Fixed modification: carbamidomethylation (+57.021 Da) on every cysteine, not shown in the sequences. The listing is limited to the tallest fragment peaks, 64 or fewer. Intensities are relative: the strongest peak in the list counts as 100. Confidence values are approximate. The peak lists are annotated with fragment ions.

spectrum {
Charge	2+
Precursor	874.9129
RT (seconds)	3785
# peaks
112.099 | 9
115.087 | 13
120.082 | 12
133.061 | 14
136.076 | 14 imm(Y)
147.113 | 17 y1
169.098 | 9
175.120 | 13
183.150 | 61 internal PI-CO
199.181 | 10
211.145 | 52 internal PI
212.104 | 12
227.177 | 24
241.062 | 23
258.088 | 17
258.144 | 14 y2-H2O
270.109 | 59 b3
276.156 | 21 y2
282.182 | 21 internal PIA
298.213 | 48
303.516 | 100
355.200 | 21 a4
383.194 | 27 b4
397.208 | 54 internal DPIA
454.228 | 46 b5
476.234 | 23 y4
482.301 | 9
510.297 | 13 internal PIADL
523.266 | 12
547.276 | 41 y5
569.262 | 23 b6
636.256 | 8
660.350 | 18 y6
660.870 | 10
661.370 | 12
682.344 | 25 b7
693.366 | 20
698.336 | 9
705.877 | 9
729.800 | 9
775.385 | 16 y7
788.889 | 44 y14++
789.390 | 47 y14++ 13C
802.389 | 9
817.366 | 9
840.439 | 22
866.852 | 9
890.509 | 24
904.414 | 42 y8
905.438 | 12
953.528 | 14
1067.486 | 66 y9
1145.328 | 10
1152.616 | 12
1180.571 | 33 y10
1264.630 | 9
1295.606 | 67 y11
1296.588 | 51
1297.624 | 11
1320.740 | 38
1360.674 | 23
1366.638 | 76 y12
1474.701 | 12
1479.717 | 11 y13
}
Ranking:
1. GDPIADLYEDIAAEEK [0.90]
Monoisotopic mass: 1747.8152 Da; Intensity explained: 59%; Bond coverage: 13 of 15

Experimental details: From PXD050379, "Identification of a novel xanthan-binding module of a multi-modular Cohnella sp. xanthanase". Sample origin: Cohnella sp. Sample conditions: strain: 56 VKM B-36720; genome: JAZDQE000000000; material: culture supernatant (secretome); extract: in-gel tryptic digest. The proteins underwent trypsin digestion. Mass spectrometer: Q Exactive HF. Fragmentation method: HCD.